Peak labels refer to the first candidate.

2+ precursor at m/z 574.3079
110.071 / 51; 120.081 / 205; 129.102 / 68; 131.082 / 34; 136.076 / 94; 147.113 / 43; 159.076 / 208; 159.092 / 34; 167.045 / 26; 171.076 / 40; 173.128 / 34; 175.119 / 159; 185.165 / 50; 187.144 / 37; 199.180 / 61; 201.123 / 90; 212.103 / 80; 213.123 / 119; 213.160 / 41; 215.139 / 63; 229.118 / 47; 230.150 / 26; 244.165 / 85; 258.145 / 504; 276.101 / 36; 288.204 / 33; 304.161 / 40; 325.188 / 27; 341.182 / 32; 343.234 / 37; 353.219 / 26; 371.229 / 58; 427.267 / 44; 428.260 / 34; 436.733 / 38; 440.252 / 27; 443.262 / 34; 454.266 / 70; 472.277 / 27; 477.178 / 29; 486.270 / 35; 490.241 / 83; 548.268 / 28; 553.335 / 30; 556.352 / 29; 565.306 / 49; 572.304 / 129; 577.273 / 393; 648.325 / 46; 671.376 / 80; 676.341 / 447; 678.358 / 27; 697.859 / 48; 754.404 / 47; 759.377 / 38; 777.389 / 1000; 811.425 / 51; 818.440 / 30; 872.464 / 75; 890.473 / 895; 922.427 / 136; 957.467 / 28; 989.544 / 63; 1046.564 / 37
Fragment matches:
175.119  y1
304.161  y2
490.241  y3
577.273  y4
676.341  y5
777.389  y6
890.473  y7
989.544  y8
1046.564  y9
159.076  b2
258.145  b3
371.229  b4
472.277  b5
759.377  y6-H2O
872.464  y7-H2O
436.733  y7-H2O 2+
486.270  y8-H2O 2+
353.219  b4-H2O
454.266  b5-H2O
553.335  b6-H2O
131.082  a2
230.150  a3
343.234  a4
565.306  prec-H2O 2+
173.128  internal-TV-CO
185.165  internal-VL-CO
187.144  internal-LT-CO
201.123  internal-TV
213.160  internal-VL
215.139  internal-LT
159.092  imm. W
Putative peptide: TGVLTVSWER
Assignment confidence: confident, 99%
Could also be: n/a
PTMs: none
Formula: C51H82N14O16
Error: -1.8 ppm
Explained intensity: 71%
Cleavages seen: 9 of 9
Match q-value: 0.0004
Neutral mass: 1146.601 Da
Order not fixed by the main ion series: none

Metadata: Taxon: Homo sapiens. Sample details: material: intervertebral disc; extract: 4M guanidine hydrochloride extract, tryptic peptides; fraction: high pH reversed-phase fraction 2. The proteins were cleaved with trypsin. Fragment spectra were generated by HCD and measured on Orbitrap Fusion Lumos.